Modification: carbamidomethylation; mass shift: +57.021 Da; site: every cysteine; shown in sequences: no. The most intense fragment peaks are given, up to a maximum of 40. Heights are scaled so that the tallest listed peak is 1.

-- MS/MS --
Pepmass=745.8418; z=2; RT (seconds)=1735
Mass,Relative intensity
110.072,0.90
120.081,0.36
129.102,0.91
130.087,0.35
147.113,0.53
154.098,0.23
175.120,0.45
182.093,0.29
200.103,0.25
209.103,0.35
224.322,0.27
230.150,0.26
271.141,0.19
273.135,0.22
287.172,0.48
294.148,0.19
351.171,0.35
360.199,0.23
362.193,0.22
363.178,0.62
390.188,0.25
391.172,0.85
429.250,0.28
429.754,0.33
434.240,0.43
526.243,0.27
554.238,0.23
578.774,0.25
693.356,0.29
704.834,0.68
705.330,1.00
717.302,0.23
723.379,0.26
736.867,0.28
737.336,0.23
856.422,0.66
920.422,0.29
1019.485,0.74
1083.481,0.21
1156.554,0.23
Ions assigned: 147.113: y1 +K; 294.148: y2 +M(+15.99); 351.171: y3 +G; 920.422: y8; 1083.481: y9 +Y; 200.103: b2 +QA; 271.141: b3 +A; 129.102: y1-H2O; 130.087: y1-NH3; 230.150: y2-CH4SO; 287.172: y3-CH4SO; 434.240: y4-CH4SO; 693.356: y7-CH4SO; 856.422: y8-CH4SO; 1019.485: y9-CH4SO; 182.093: b2-H2O; 390.188: b4-H2O; 391.172: b4-NH3; 554.238: b5-NH3; 717.302: b6-NH3; 110.072: H immonium; 120.081: F immonium
Call: QAAHYYSTAFGM(+15.99)K
Conf.: very high, 99%
Runners-up: -
Modified residues: oxidation on M12 | Formula: C67H95N17O20S | Calculated monoisotopic mass: 1489.6660 Da | Mass error: +2.0 ppm | Matched intensity: 59% | Cleavages seen: 7 of 12 | Species: Streptomyces peucetius | Neutral mass: 1489.669 Da | Residues whose order the peaks leave open: Q1-A2, Y6-F10

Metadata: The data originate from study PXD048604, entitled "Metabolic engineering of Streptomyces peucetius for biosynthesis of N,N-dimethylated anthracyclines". The biological source of the sample is Streptomyces peucetius subsp. caesius. Digestion of the proteins employed trypsin. Fragment spectra were generated by HCD and measured on Q Exactive HF.